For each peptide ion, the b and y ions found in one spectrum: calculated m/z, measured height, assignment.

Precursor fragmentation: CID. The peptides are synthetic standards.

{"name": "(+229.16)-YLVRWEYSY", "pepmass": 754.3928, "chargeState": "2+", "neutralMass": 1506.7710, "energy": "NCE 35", "moz": [269.113, 381.247, 393.234, 432.177, 452.203, 474.287, 506.318, 538.808, 561.219, 605.386, 620.340, 663.856, 761.487, 903.400, 947.566, 1002.468, 1076.609, 1115.552, 1239.672, 1326.704], "I": [9, 22, 26, 3, 3, 8, 26, 100, 1, 29, 46, 77, 7, 17, 2, 22, 14, 36, 9, 4], "label": ["y2", "b4(2+)", "b1", "y3", "y6(2+)", "b5(2+)", "b2", "b6(2+)", "y4", "b3", "b7(2+)", "b8(2+)", "b4", "y6", "b5", "y7", "b6", "y8", "b7", "b8"]}

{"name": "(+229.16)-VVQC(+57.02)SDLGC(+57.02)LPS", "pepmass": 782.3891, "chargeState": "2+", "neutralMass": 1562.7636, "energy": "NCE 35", "moz": [316.187, 329.239, 428.307, 476.217, 533.239, 556.366, 646.323, 716.396, 761.350, 803.428, 848.382, 918.455, 1008.412, 1031.539, 1088.561, 1136.471, 1235.539, 1248.591, 1361.675], "I": [7, 2, 5, 2, 6, 5, 7, 9, 7, 2, 2, 10, 2, 16, 3, 3, 1, 22, 100], "label": ["y3", "b1", "b2", "y4", "y5", "b3", "y6", "b4", "y7", "b5", "y8", "b6", "y9", "b7", "b8", "y10", "y11", "b9", "b10"]}

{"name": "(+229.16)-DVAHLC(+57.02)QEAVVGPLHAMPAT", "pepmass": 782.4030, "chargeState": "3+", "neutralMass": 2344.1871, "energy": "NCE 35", "moz": [288.155, 326.684, 345.197, 383.226, 419.196, 444.266, 463.242, 515.303, 527.271, 582.316, 591.792, 627.292, 646.837, 652.362, 676.845, 710.866, 726.379, 740.376, 754.890, 765.446, 803.416, 837.429, 847.424, 859.958, 894.450, 915.953, 925.476, 928.488, 964.007, 993.519, 1001.006, 1092.587, 1113.572, 1163.624, 1292.667, 1352.683, 1451.751], "I": [14, 12, 17, 7, 7, 5, 14, 14, 12, 2, 31, 100, 2, 31, 100, 7, 38, 5, 26, 17, 5, 29, 5, 10, 83, 5, 7, 29, 21, 57, 5, 19, 5, 14, 5, 2, 5], "label": ["y3", "b4(2+)", "b1", "b5(2+)", "y4", "b2", "b6(2+)", "b3", "b7(2+)", "y12(2+)", "b8(2+)", "y6", "y13(2+)", "b4", "b10(2+)", "y14(2+)", "b11(2+)", "y7", "b12(2+)", "b5", "b13(2+)", "y8", "y16(2+)", "b14(2+)", "y9", "y17(2+)", "b6", "b15(2+)", "b16(2+)", "y10", "y19(2+)", "y11", "b19(2+)", "y12", "y13", "b10", "b11"]}

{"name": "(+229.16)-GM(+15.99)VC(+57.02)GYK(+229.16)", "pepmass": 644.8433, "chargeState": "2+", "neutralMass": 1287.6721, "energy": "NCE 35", "moz": [287.192, 376.276, 378.699, 428.233, 434.227, 501.751, 533.295, 539.339, 596.361, 693.326, 750.348, 756.391, 855.460, 913.411, 1002.495], "I": [25, 68, 6, 4, 24, 11, 38, 30, 87, 22, 13, 100, 48, 32, 10], "label": ["b1", "y1", "y4(2+)", "y5(2+)", "b2", "y6(2+)", "b3", "y2", "y3", "b4", "b5", "y4", "y5", "b6", "y6"]}

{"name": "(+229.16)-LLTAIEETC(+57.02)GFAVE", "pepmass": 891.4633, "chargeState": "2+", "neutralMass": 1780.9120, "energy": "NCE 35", "moz": [318.166, 343.254, 456.338, 465.234, 557.386, 628.423, 682.286, 741.507, 783.334, 870.550, 999.592, 1041.419, 1100.640, 1260.671, 1317.692, 1326.588, 1464.761, 1535.798], "I": [7, 29, 21, 7, 14, 29, 29, 100, 21, 71, 71, 29, 50, 14, 14, 21, 50, 21], "label": ["y3", "b1", "b2", "y4", "b3", "b4", "y6", "b5", "y7", "b6", "b7", "y9", "b8", "b9", "b10", "y12", "b11", "b12"]}

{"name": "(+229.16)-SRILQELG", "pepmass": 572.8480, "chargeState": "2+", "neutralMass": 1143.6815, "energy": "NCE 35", "moz": [189.123, 317.202, 350.239, 414.751, 473.303, 478.790, 535.332, 559.309, 586.387, 672.393, 699.471, 827.530, 828.494, 956.573], "I": [3, 1, 6, 19, 6, 100, 100, 1, 2, 1, 5, 8, 5, 12], "label": ["y2", "b1", "b4(2+)", "y7(2+)", "b2", "b6(2+)", "b7(2+)", "y5", "b3", "y6", "b4", "b5", "y7", "b6"]}

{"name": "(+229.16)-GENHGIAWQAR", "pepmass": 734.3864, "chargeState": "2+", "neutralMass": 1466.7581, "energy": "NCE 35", "moz": [246.156, 287.192, 316.169, 362.682, 374.215, 416.234, 419.224, 454.743, 469.751, 526.773, 530.277, 547.783, 560.294, 591.294, 611.812, 631.331, 647.331, 667.336, 724.358, 744.415, 801.437, 837.442, 908.479, 938.495, 1052.538, 1094.558, 1181.581, 1222.617, 1293.654], "I": [5, 10, 2, 34, 10, 49, 29, 61, 2, 13, 54, 21, 32, 2, 50, 65, 41, 62, 40, 13, 100, 69, 63, 60, 65, 28, 10, 19, 40], "label": ["y2", "b1", "y5(2+)", "b5(2+)", "y3", "b2", "b6(2+)", "b7(2+)", "y8(2+)", "y9(2+)", "b3", "b8(2+)", "y4", "y10(2+)", "b9(2+)", "y5", "b10(2+)", "b4", "b5", "y6", "y7", "b6", "b7", "y8", "y9", "b8", "y10", "b9", "b10"]}

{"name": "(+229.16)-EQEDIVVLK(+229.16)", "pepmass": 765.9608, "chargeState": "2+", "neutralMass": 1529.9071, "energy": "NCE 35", "moz": [359.213, 376.276, 400.794, 458.307, 487.271, 489.360, 586.858, 588.428, 616.314, 687.497, 731.341, 800.581, 844.425, 915.608, 943.493, 1042.562, 1044.650, 1155.646, 1172.709], "I": [17, 38, 2, 1, 11, 44, 3, 45, 19, 38, 100, 63, 32, 22, 45, 40, 11, 29, 17], "label": ["b1", "y1", "y5(2+)", "y6(2+)", "b2", "y2", "y8(2+)", "y3", "b3", "y4", "b4", "y5", "b5", "y6", "b6", "b7", "y7", "b8", "y8"]}

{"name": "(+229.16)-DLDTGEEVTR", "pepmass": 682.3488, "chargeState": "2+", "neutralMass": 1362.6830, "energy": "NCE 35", "moz": [345.197, 375.235, 458.281, 504.278, 573.308, 633.320, 690.342, 731.377, 791.389, 860.420, 906.416, 989.462, 1019.500, 1088.531, 1189.579], "I": [16, 12, 7, 23, 96, 1, 4, 6, 100, 29, 10, 31, 20, 14, 9], "label": ["b1", "y3", "b2", "y4", "b3", "y5", "y6", "b5", "y7", "b6", "y8", "b7", "y9", "b8", "b9"]}

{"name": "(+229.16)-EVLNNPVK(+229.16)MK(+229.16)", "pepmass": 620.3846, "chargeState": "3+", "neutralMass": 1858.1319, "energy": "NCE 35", "moz": [359.213, 376.276, 458.281, 507.316, 530.851, 571.365, 587.873, 644.894, 676.919, 685.408, 701.436, 742.439, 750.970, 799.451, 864.574], "I": [25, 50, 25, 50, 100, 50, 50, 25, 75, 25, 25, 25, 75, 50, 25], "label": ["b1", "y1", "b2", "y2", "y5(2+)", "b3", "y6(2+)", "y7(2+)", "b8(2+)", "b4", "y8(2+)", "b9(2+)", "y9(2+)", "b5", "y3"]}

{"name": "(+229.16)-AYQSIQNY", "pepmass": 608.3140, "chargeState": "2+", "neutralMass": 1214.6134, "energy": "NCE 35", "moz": [182.081, 296.124, 301.207, 424.183, 464.271, 537.267, 592.329, 624.299, 679.361, 752.357, 792.445, 915.421, 920.504, 1034.547], "I": [2, 27, 2, 38, 4, 4, 18, 5, 9, 3, 100, 1, 73, 4], "label": ["y1", "y2", "b1", "y3", "b2", "y4", "b3", "y5", "b4", "y6", "b5", "y7", "b6", "b7"]}